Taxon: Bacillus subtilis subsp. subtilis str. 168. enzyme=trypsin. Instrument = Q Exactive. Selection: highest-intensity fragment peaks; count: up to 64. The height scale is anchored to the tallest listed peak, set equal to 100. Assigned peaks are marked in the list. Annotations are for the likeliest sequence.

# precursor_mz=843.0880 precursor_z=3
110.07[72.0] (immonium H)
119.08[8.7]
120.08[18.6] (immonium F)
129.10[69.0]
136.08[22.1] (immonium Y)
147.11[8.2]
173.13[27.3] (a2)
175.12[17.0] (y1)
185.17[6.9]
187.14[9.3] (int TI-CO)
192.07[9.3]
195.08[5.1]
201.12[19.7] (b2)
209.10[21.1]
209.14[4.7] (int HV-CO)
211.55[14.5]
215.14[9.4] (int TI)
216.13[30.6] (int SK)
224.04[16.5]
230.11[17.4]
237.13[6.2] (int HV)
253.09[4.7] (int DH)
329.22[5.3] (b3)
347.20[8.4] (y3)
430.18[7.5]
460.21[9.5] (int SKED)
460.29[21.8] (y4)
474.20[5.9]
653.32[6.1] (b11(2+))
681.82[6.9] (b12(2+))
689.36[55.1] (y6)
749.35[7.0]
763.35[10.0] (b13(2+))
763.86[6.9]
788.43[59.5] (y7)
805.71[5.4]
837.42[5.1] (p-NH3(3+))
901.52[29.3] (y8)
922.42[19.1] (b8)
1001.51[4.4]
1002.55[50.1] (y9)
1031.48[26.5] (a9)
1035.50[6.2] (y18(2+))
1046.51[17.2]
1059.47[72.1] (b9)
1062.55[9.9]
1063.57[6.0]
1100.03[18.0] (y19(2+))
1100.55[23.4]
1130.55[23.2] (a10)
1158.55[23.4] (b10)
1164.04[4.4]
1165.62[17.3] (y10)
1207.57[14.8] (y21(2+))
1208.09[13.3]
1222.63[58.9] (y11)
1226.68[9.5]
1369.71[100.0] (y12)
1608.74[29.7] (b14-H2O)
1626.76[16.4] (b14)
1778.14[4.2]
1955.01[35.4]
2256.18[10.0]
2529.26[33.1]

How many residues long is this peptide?
22 amino acid residues.

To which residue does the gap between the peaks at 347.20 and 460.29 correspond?
It works out to 113.09, which fits leucine or isoleucine (L/I) (residue mass 113.08).

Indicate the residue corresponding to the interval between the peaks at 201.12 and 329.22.
The spacing comes out at 128.10. That corresponds to lysine (K), residue mass 128.09.

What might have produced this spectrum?
ISKEDAYDHVFGYTIVNDITAR
Est. probability: 99%

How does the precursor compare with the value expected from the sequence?
Calculation gives m/z 843.0870, hence an error of +1.2 ppm.

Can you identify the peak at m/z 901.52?
The peak at m/z 901.52 is y8: the last 8 residues (IVNDITAR), charge 1+.

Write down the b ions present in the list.
b2, b3, b8, b9, b10, b11, b12, b13 and b14.

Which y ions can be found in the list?
y1, y3, y4, y6, y7, y8, y9, y10, y11, y12, y18, y19 and y21.